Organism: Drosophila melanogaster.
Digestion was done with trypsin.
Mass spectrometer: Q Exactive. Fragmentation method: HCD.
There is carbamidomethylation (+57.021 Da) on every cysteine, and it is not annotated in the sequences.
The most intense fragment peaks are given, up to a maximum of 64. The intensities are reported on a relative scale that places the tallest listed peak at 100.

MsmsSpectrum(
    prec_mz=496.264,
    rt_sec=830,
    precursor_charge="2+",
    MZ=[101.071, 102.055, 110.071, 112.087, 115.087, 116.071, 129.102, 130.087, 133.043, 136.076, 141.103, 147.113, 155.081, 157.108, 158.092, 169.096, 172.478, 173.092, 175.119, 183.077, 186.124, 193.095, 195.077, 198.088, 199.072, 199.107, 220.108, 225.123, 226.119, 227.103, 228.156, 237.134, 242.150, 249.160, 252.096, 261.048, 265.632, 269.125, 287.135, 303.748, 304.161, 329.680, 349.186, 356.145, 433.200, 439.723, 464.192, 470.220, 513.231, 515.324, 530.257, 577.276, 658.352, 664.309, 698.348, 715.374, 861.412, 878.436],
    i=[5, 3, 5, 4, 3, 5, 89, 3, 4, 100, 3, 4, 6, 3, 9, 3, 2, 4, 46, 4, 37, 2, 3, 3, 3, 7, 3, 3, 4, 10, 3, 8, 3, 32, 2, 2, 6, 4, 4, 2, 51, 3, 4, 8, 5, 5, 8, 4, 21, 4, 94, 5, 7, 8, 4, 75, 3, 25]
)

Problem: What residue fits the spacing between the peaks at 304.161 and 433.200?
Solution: It works out to 129.039, which fits glutamate (E) (residue mass 129.043).

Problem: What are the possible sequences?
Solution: IYGKPEER
Match confidence: 99%
Could also be: none close

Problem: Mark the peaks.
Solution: 102.06 = immonium E; 112.09 = immonium R-17; 136.08 = immonium Y; 157.11 = y1-18; 158.09 = y1-17; 175.12 = y1; 186.12 = int. GK; 199.11 = int. PE-28; 227.10 = int. PE; 249.16 = a2; 265.63 = y4^2; 287.14 = y2-17; 304.16 = y2; 329.68 = y5^2; 349.19 = y6-18^2; 356.15 = int. PEE; 433.20 = y3; 439.72 = y7^2; 513.23 = y4-17; 530.26 = y4; 658.35 = y5; 698.35 = y6-17; 715.37 = y6; 861.41 = y7-17; 878.44 = y7

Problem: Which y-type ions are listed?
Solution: y1, y2, y3, y4, y5, y6 and y7.

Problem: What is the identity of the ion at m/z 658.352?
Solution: The identity of the m/z 658.352 peak is y5: the last 5 residues (KPEER), charge 1+.

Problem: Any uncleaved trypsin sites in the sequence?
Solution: It has none.

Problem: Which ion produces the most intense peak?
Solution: For m/z 136.076, the assignment is immonium Y: the immonium ion of tyrosine.